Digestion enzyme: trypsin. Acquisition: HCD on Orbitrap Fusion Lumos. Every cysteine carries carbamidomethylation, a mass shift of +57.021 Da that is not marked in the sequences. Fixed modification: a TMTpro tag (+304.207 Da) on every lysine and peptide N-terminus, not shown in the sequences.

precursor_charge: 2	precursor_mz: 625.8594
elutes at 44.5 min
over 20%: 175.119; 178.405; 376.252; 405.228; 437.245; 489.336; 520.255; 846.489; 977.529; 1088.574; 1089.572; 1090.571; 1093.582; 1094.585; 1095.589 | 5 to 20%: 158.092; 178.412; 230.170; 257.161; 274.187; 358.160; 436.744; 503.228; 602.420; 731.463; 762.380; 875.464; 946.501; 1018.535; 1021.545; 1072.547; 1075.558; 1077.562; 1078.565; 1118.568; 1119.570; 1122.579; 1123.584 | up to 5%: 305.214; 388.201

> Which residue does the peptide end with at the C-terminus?
Arginine (R).

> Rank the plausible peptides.
AILEDMVR
Estimated confidence: firm, 99%
Other contenders: none

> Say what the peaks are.
y(1)-NH3 = 158.092, y(1) = 175.119, y(2)-NH3 = 257.161, y(2) = 274.187, cleaved tag = 305.214, int(LED) = 358.160, b(1) = 376.252, y(3)-NH3 = 388.201, y(3) = 405.228, b(2) = 489.336, y(4)-NH3 = 503.228, y(4) = 520.255, b(3) = 602.420, b(4) = 731.463, y(6) = 762.380, b(5) = 846.489, y(7) = 875.464, b(6) = 977.529

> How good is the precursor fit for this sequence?
By calculation the m/z is 625.8585, which means an error of +1.4 ppm.

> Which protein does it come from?
Long-chain-fatty-acid--CoA ligase 1 (ACSL1, P33121), residues 633 to 640 (not unique: other genes encoding it, 1).